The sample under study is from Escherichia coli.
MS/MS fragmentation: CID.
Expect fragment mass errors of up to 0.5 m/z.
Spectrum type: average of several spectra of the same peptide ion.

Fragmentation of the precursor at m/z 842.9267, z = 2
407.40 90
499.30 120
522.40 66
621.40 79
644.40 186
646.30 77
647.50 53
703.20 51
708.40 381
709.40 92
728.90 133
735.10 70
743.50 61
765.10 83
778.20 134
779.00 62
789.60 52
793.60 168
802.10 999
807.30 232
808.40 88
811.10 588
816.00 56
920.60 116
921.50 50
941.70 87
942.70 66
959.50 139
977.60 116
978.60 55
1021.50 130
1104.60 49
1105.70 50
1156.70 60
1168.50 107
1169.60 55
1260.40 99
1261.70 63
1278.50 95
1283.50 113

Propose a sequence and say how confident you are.
ESGKDFTLVSVDLM(ox)K - 99%

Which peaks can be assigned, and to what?
407.40 [y(3)], 499.30 [b(5)-H2O], 522.40 [y(4)], 621.40 [y(5)], 646.30 [b(6)-H2O], 708.40 [y(6)], 709.40 [y(6) 13C], 735.10 [y(13) 2+], 765.10 [b(7)], 807.30 [y(7)], 808.40 [y(7) 13C], 920.60 [y(8)], 921.50 [y(8) 13C], 959.50 [b(9)-H2O], 977.60 [b(9)], 978.60 [b(9) 13C], 1021.50 [y(9)], 1168.50 [y(10)], 1169.60 [y(10) 13C], 1260.40 [b(12)-H2O], 1261.70 [b(12)-NH3], 1278.50 [b(12)], 1283.50 [y(11)]

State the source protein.
Glutathione S-transferase GstA (gstA, P0A9D2), residues 20 to 34.

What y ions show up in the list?
y3, y4, y5, y6, y7, y8, y9, y10, y11 and y13.

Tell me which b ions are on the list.
b7, b9 and b12.